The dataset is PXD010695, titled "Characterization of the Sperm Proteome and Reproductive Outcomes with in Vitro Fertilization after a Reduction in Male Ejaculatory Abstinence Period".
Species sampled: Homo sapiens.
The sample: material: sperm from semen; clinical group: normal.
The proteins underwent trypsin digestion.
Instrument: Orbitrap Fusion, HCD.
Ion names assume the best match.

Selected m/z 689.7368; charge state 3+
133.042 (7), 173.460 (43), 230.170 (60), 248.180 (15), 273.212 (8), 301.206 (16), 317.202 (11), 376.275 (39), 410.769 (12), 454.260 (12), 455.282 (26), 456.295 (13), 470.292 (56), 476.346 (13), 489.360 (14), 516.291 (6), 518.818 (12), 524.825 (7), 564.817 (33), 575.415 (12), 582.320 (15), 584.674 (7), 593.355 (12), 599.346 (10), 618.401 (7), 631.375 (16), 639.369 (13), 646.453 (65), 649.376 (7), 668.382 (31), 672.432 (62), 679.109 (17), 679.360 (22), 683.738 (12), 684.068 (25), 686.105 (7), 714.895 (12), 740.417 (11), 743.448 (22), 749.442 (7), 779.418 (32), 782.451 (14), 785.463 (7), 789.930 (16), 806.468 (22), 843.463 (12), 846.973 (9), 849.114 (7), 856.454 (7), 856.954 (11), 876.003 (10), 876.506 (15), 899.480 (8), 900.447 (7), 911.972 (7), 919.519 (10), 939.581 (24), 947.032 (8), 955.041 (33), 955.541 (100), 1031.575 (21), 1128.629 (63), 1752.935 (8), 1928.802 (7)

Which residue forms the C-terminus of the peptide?
Lysine [K].

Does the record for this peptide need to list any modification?
Yes: a TMT 6/10/11-plex tag on the N-terminus, a TMT 6/10/11-plex tag on K4 and a TMT 6/10/11-plex tag on K12.

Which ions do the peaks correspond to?
y(1) +K[TMT6plex] = 376.275; y(2) +I = 489.360; y(3) +E = 618.401; y(4) +M = 749.442; y(5) +G = 806.468; y(7) +PQ = 1031.575; y(7)++ = 516.291; y(8) +P = 1128.629; y(8)++ = 564.817; y(9)++ +K[TMT6plex] = 743.448; y(11)++ +HQ = 876.003; b(1) +[TMT6plex]-S = 317.202; b(2) +H = 454.260; b(3) +Q = 582.320; b(4) +K[TMT6plex] = 939.581; b(4)++ = 470.292; b(5)++ +P = 518.818; b(7)++ +PQ = 631.375; b(10)++ +GME = 789.930; precursor-H2O+++ = 683.738; precursor-NH3+++ = 684.068; whole tag = 230.170; y(11)++ iso1 = 876.506

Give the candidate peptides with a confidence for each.
1) [TMT6plex]-SHQK[TMT6plex]PPQGMEIK[TMT6plex] [secure, 99%]

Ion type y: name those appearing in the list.
y1, y2, y3, y4, y5, y7, y8, y9 and y11.